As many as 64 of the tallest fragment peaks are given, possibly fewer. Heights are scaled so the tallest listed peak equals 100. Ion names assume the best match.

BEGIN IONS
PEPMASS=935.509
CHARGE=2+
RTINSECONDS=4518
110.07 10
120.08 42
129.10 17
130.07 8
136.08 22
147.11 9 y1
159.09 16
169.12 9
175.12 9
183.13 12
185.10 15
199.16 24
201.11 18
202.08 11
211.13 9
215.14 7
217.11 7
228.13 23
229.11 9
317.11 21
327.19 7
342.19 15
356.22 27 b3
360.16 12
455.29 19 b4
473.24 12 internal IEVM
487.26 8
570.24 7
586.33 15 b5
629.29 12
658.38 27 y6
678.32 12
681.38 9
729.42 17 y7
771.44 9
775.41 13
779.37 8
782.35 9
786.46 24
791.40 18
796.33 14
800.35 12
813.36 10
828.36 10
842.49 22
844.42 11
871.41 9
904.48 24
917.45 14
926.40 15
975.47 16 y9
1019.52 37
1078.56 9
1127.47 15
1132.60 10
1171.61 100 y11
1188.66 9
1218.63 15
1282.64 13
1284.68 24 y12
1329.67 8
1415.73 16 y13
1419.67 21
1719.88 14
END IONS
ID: LIEVMLPVMDAPSN(deam)LVK
Probability correct: 90%
Other contenders: -
Intensity explained: 28%
Cleavages seen: 8 of 16
Precursor neutral mass: 1869.003 Da
Stretches of unproven order: L1-E3, P7-V8, M9-D10, P12-V16

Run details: Proteins were subjected to digestion with trypsin.